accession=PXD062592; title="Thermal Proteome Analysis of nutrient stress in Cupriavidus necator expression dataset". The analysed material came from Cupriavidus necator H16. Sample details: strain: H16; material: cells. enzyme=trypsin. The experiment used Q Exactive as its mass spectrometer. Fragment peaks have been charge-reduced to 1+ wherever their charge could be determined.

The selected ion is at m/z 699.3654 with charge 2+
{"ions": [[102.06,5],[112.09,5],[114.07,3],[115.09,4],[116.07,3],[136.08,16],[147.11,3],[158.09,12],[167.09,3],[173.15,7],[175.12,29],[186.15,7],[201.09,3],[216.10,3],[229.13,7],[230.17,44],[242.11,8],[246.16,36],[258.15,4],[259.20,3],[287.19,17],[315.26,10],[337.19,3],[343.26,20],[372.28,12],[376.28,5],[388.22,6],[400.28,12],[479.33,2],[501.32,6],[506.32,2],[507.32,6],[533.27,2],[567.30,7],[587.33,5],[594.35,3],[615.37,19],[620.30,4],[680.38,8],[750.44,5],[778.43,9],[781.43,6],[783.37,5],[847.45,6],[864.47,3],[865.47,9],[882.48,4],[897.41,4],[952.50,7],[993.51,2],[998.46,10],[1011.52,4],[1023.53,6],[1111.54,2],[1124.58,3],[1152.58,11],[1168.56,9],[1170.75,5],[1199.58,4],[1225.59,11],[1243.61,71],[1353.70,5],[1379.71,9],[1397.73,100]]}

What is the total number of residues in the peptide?
11 residues in total.

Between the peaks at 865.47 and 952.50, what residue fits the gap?
They sit 87.03 apart, and that matches serine (S) (residue mass 87.03).

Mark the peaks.
1397.73 -> prec, 230.17 -> tag ion, 246.16 -> y2, 175.12 -> y1, 615.37 -> b4, 287.19 -> b1, 136.08 -> imm. Y, 372.28 -> a2, 158.09 -> y1-NH3, 400.28 -> b2, 1152.58 -> b9, 998.46 -> y9, 865.47 -> b6, 778.43 -> b5, 229.13 -> y2-NH3, 952.50 -> b7, 501.32 -> b3, 847.45 -> b6-H2O, 1023.53 -> b8, 783.37 -> y7, 112.09 -> imm. R-NH3, 102.06 -> imm. E, 750.44 -> a5, 897.41 -> y8, 620.30 -> y6, 1124.58 -> a9, 259.20 -> a1, 1111.54 -> y10, 533.27 -> y5

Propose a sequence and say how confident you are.
[TMT6plex]-GITNYSSAEAR
Confidence: high